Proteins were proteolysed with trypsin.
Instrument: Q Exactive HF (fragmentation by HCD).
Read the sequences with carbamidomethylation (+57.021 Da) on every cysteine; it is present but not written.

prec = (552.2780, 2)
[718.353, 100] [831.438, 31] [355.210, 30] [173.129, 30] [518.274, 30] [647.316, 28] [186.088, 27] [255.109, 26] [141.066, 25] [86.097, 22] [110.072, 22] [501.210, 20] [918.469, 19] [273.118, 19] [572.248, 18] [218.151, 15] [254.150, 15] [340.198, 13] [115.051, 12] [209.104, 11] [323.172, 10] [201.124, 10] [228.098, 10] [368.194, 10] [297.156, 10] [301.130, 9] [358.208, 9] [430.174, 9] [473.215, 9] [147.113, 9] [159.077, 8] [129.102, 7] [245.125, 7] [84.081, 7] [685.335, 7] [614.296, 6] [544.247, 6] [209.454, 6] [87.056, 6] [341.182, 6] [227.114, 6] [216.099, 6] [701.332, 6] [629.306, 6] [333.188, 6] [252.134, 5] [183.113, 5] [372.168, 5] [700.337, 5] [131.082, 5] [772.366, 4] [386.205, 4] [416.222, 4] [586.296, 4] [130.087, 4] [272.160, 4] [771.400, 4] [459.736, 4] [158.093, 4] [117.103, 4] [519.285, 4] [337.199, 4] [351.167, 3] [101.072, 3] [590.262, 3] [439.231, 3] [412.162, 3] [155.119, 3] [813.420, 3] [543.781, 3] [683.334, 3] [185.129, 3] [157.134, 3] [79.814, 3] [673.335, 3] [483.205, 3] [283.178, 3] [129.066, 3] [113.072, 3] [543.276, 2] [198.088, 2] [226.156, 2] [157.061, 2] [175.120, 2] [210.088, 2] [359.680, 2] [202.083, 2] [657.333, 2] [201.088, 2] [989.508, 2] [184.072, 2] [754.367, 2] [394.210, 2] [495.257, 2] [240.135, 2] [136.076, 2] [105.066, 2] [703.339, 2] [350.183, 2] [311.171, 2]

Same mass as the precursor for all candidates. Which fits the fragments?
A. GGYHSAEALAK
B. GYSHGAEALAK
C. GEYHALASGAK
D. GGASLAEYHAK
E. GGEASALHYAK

Option D. Matched b and y ion counts: 5 for A, 2 for B, 2 for C, 17 for D and 6 for E.

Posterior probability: 0.99
Fragment assignments: {"imm. K-17": 84.081, "imm. L/I": 86.097, "a_2": 87.056, "int GA-28": 101.072, "imm. H": 110.072, "b_2": 115.051, "int GA": 129.066, "y_1-18": 129.102, "y_1-17": 130.087, "int AS-28": 131.082, "imm. Y": 136.076, "int AS-18": 141.066, "y_1": 147.113, "int LA-28": 157.134, "a_3": 158.093, "int AS": 159.077, "int LA": 185.129, "b_3": 186.088, "int GAS-18": 198.088, "int AE": 201.088, "y_2-17": 201.124, "int HA": 209.104, "int GAS": 216.099, "y_2": 218.151, "a_4": 245.125, "int ASL-18": 254.150, "b_4-18": 255.109, "int ASL": 272.160, "b_4": 273.118, "int YH": 301.130, "y_3-18": 337.199, "y_6-17^2": 351.167, "y_3": 355.210, "a_5": 358.208, "y_6^2": 359.680, "b_5-18": 368.194, "int YHA": 372.168, "b_5": 386.205, "int EYH-18": 412.162, "y_7^2": 416.222, "int EYH": 430.174, "b_6-18": 439.231, "y_8^2": 459.736, "y_9^2": 495.257, "int AEYH": 501.210, "y_4": 518.274, "prec-18^2": 543.276, "prec-18^2 iso1": 543.781, "y_5-18": 629.306, "y_5": 647.316, "y_6-18": 700.337, "y_6-17": 701.332, "y_6": 718.353, "y_7-18": 813.420, "y_7": 831.438, "y_8": 918.469, "y_9": 989.508}